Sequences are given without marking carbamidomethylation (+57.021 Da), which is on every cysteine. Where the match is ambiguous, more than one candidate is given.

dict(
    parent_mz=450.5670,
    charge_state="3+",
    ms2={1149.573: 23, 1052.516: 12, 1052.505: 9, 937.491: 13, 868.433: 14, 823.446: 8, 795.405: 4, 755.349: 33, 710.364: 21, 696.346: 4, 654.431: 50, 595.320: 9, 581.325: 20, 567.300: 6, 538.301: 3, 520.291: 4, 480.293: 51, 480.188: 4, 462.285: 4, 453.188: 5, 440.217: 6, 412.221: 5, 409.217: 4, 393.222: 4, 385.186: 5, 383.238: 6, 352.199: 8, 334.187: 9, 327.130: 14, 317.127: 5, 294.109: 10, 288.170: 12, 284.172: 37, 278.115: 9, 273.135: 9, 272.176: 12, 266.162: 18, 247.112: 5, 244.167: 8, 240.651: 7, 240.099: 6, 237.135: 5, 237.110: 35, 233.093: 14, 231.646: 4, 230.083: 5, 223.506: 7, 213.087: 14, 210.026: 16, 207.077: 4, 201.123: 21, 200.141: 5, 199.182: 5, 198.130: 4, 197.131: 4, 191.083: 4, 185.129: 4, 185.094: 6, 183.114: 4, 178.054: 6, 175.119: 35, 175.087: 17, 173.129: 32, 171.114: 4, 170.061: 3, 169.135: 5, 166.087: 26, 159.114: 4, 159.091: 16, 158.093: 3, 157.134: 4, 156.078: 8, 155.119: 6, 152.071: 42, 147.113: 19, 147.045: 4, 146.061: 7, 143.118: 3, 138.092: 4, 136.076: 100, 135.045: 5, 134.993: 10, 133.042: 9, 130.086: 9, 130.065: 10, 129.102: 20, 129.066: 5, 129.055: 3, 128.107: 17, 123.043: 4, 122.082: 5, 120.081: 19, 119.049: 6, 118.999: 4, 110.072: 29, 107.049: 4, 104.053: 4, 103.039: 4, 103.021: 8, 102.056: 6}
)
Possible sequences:
- VTPDNLEMFKR | 0.99
Monoisotopic mass: 1348.6809 Da
Matched intensity: 19%
Cleavages seen: 7 of 10
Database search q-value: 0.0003
From protein: Histone deacetylase RPD3 (RPD3, P32561)
Neutral mass: 1348.679 Da
Stretches of unproven order: V1-T2, M8-K10
Assignments: 102.056 (immonium E), 104.053 (immonium M), 120.081 (immonium F), 158.093 (y1-17), 173.129 (a2), 175.119 (y1), 183.114 (b2-18), 201.123 (b2), 412.221 (y6^2), 581.325 (y4), 710.364 (y5), 823.446 (y6), 937.491 (y7), 1052.516 (y8), 1149.573 (y9)

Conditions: Organisms in this study: Chlamydomonas reinhardtii and Saccharomyces cerevisiae. Sample conditions: material: cell lysate; medium: full medium with 2% glucose; extract: GFP-Trap co-immunoprecipitation, on-bead tryptic digest. Proteins were digested with trypsin. Acquisition was done on Q Exactive HF. The peak lists were processed by MaxQuant, which moves fragments of known charge to their 1+ m/z.